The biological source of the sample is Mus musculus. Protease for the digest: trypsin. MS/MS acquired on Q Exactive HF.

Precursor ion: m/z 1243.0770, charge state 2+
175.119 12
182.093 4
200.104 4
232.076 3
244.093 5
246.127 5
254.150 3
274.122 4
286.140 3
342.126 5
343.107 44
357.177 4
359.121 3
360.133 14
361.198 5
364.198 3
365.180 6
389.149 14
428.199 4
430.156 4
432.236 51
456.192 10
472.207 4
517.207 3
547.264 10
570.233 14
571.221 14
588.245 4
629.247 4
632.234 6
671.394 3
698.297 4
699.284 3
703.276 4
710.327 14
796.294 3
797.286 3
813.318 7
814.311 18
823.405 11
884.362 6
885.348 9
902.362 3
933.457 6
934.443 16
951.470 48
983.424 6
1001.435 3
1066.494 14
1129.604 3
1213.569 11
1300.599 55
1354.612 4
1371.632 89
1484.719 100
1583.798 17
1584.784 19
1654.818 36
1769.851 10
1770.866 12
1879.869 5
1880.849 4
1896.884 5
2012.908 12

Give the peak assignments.
175.119  y1
182.093  b2-18
200.104  b2
232.076  int(AC[+57.0215])
244.093  int(DQ)
246.127  int(C[+57.0215]L-28)
274.122  int(C[+57.0215]L)
286.140  int(DAV)
342.126  b3-18
343.107  b3-17
357.177  int(LDQ)
359.121  int(DQD)
360.133  b3
361.198  y2
389.149  int(C[+57.0215]LD)
430.156  int(DQDA)
432.236  y3
456.192  b4-17
472.207  int(LDQD)
517.207  int(C[+57.0215]LDQ)
547.264  y4
570.233  b5-18
571.221  b5-17
588.245  b5
698.297  b6-18
699.284  b6-17
710.327  y5
813.318  b7-18
814.311  b7-17
823.405  y6
884.362  b8-18
885.348  b8-17
902.362  b8
933.457  y7-18
934.443  y7-17
951.470  y7
983.424  b9-18
1001.435  b9
1066.494  y8
1213.569  y9
1300.599  y10
1354.612  y11-17
1371.632  y11
1484.719  y12
1583.798  y13
1654.818  y14
1769.851  y15
1770.866  y15+i

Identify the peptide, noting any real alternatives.
QAC[+57.0215]LDQDAVIASFDQLYDAWR (confidence 99%)

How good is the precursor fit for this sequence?
The m/z calculates to 1243.0763, so the error is +0.6 ppm.

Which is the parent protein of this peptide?
Hyaluronan and proteoglycan link protein 1 (Hapln1, Q9QUP5), residues 181 to 201.

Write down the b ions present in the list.
b2, b3, b5, b8 and b9.

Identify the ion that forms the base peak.
Ion y12 is the peak at m/z 1484.719: the last 12 residues (IASFDQLYDAWR), charge 1+.